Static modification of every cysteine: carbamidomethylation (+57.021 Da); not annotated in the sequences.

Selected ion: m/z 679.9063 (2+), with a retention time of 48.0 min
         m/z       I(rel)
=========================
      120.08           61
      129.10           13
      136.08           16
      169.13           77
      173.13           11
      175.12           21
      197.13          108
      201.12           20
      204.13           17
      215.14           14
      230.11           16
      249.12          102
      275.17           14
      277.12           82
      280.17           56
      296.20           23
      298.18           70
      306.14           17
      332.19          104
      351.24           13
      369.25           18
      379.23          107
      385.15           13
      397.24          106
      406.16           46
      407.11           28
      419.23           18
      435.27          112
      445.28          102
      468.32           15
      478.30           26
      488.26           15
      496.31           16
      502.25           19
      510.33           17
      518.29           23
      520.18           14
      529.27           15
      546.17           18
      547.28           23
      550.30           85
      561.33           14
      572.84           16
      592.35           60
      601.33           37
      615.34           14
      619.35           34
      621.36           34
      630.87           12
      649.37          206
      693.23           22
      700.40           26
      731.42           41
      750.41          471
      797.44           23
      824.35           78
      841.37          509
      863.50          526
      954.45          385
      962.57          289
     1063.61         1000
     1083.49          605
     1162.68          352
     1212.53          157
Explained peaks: 204.13: y2, 275.17: y3, 332.19: y4, 445.28: y5, 592.35: y6, 649.37: y7, 750.41: y8, 863.50: y9, 962.57: y10, 1063.61: y11, 1162.68: y12, 197.13: b2, 296.20: b3, 397.24: b4, 496.31: b5, 129.10: y1-H2O, 572.84: y12-H2O^2, 621.36: y13-H2O^2, 379.23: b4-H2O, 478.30: b5-H2O, 169.13: a2, 369.25: a4, 468.32: a5, 173.13: internal VT-CO, 201.12: internal VT, 215.14: internal IT, 280.17: internal PVT-H2O, 298.18: internal PVT, 306.14: internal TGF, 419.23: internal ITGF, 510.33: internal PVTVI, 120.08: imm(F)
Rank 1: VPVTVITGFLGAGK
Certainty: 99%
Could also be: none
Modifications: none | Monoisotopic mass: 1357.7969 Da | Mass error: +0.8 ppm | Share of listed intensity explained: 60% | Order taken from the database: V1-P2, G13-K14
Probable second peptide in the scan: FEELCMDLFR, charge 2, m/z 680.31; its peaks: 175.12: y1, 277.12: b2, 406.16: b3, 435.27: y3, 550.30: y4, 841.37: y6, 954.45: y7, 1083.49: y8, 1212.53: y9

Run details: Species sampled: Polytomella sp. SAG 198.80. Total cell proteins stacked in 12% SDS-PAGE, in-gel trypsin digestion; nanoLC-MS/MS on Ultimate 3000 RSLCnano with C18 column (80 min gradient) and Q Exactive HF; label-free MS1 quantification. Digested with trypsin. The spectra were recorded on Q Exactive HF.